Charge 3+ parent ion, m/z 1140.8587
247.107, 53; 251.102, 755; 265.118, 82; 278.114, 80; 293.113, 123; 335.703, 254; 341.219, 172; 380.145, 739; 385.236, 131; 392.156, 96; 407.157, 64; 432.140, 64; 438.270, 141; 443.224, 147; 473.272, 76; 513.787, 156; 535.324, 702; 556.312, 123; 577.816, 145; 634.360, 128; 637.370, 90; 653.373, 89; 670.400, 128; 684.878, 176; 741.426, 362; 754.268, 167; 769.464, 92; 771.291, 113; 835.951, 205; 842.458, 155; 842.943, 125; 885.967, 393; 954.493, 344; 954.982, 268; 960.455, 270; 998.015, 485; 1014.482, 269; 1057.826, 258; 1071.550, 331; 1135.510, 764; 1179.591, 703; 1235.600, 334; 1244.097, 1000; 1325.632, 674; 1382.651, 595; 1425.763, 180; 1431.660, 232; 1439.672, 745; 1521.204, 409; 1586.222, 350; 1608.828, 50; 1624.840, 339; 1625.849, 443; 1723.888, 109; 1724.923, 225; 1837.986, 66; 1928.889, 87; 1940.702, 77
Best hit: SYEYNNYEESFSHSSDLTLQQEVPIRER - high, 99%
Modified residues: none | Chemical formula: C148H218N40O54 | Monoisotopic mass: 3419.5542 Da | Precursor error: +0.0 ppm | Cleavages seen: 19 of 27 | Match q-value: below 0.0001 | Protein: Zinc finger protein 655 (Znf655, Q9CZP3) | Observed mass: 3419.554 Da
Assignments: 251.102 [b2]; 265.118 [internal-YE-28]; 278.114 [internal-YN]; 293.113 [internal-YE]; 335.703 [y5^2]; 380.145 [b3]; 385.236 [y6^2]; 392.156 [internal-YNN]; 407.157 [internal-EYN]; 513.787 [y8^2]; 556.312 [y4-17]; 577.816 [y9^2]; 634.360 [y10^2]; 653.373 [y5-17]; 670.400 [y5]; 684.878 [y11^2]; 741.426 [y12^2]; 754.268 [b6-17]; 769.464 [y6]; 771.291 [b6]; 842.458 [y14^2]; 885.967 [y15^2]; 954.493 [y16^2]; 998.015 [y17^2]; 1014.482 [y25^3]; 1071.550 [y18^2]; 1179.591 [y20^2]; 1235.600 [y21-17^2]; 1244.097 [y21^2]; 1325.632 [y22^2]; 1382.651 [y23^2]; 1439.672 [y24^2]; 1521.204 [y25^2]

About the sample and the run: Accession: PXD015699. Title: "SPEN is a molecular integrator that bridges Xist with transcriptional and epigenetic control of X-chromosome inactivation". Sample origin: Mus musculus. Conditions of this sample: material: nuclear extract; extract: GFP-trap immunoprecipitate. Protein digestion was performed with trypsin. Instrument and fragmentation method: Q Exactive HF-X, HCD.